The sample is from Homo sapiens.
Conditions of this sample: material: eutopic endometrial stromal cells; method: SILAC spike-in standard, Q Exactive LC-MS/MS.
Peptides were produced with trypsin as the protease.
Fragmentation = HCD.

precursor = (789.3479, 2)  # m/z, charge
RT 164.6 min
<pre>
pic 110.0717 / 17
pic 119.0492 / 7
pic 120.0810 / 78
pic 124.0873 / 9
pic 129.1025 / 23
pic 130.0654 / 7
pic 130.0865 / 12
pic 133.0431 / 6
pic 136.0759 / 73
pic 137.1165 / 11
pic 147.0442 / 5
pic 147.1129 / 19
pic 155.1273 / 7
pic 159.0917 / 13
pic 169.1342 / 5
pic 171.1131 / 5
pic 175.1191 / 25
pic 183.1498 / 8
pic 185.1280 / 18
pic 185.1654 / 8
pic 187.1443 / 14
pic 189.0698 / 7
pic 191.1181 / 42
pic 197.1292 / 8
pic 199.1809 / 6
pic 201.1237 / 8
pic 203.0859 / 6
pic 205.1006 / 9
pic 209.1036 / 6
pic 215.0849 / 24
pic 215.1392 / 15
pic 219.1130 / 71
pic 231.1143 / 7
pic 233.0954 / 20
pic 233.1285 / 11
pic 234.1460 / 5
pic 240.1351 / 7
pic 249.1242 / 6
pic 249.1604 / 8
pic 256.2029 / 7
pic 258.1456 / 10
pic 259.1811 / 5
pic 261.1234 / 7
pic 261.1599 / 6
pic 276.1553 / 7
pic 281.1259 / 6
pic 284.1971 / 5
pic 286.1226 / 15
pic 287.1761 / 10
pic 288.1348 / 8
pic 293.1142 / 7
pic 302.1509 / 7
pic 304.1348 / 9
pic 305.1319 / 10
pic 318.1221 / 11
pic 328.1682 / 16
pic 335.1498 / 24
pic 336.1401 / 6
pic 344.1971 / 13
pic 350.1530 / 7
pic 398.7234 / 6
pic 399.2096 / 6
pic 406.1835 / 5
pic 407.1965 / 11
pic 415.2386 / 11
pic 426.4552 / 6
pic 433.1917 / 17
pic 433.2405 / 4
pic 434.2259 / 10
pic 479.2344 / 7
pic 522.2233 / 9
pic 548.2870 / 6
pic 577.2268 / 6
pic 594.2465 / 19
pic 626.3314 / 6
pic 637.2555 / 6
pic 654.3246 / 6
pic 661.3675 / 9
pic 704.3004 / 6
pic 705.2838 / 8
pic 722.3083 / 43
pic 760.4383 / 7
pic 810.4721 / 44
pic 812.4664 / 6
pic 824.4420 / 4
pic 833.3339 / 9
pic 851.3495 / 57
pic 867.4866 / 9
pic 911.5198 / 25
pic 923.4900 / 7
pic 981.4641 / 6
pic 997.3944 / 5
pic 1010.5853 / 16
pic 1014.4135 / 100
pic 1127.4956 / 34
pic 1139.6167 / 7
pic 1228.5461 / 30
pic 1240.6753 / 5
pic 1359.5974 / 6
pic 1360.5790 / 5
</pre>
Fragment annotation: y1 at 175.1191, y2 at 335.1498, y4 at 594.2465, y5 at 722.3083, y6 at 851.3495, y7 at 1014.4135, y8 at 1127.4956, y9 at 1228.5461, y10 at 1359.5974, b2 at 219.1130, b3 at 350.1530, y2-NH3 at 318.1221, y4-NH3 at 577.2268, y5-NH3 at 705.2838, y6-H2O at 833.3339, y7-NH3 at 997.3944, b4-H2O at 433.1917, a2 at 191.1181, internal-TL-CO at 187.1443, internal-TL-H2O at 197.1292, internal-AM at 203.0859, internal-MT-CO at 205.1006, internal-MT-H2O at 215.0849, internal-TL at 215.1392, internal-MT at 233.0954, internal-AMT-H2O at 286.1226, internal-YE at 293.1142, internal-AMT at 304.1348, F immonium at 120.0810, C(cam) immonium at 133.0431, Y immonium at 136.0759
Proposed peptide: FAMTLYEQC[+57.0215]VC[+57.0215]R
Assignment confidence: firm
PTMs: carbamidomethylation on C9 and carbamidomethylation on C11 | Formula: C67H104N18O20S3 | Precursor mass error: -1.5 ppm | Intensity explained: 56% | Bonds covered: 9 of 11 | Protein: Ubiquitin carboxyl-terminal hydrolase 53 (USP53, Q70EK8) | Location: 155-166 | Organism: Homo sapiens | Observed mass: 1576.681 Da | Order not shown by the fragments: F1-A2, C9-V10